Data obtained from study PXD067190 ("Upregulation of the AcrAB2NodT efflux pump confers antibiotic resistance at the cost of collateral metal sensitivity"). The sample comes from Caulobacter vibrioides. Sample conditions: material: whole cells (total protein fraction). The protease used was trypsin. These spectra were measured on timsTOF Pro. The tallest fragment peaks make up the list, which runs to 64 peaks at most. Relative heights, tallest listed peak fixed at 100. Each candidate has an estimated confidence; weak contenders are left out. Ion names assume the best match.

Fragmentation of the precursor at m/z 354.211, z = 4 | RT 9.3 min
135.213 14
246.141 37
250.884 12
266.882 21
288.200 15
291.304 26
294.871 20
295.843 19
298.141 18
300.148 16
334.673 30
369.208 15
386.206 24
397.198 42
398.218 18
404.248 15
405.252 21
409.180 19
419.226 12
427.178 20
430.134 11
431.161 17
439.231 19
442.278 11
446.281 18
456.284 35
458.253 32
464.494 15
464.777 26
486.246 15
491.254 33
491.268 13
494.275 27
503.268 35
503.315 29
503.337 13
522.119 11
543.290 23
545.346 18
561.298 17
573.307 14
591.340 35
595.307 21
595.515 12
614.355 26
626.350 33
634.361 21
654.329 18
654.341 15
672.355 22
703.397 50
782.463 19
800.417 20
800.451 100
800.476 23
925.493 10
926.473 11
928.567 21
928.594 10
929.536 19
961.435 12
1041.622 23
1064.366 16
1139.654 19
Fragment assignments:
m/z 404.25: y3 +EKK
m/z 503.32: y4 +V
m/z 703.40: y6 +AE
m/z 800.45: y7 +P
m/z 464.78: y8 2+ +K
m/z 1041.62: y9 +L
m/z 782.46: b8
m/z 634.36: b12 2+
m/z 614.36: y5-H2O
m/z 591.34: y11-H2O 2+
m/z 298.14: PAE internal
m/z 654.34: PAEVEK internal
Best match: ITASLKPAEVEKK
Probability: 0.99
Molecular formula: C63H112N16O20
Monoisotopic mass: 1412.8239 Da
Share of listed intensity explained: 27%
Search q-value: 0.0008
Measured neutral mass: 1412.815 Da
Order taken from the database: I1-S4, E11-K12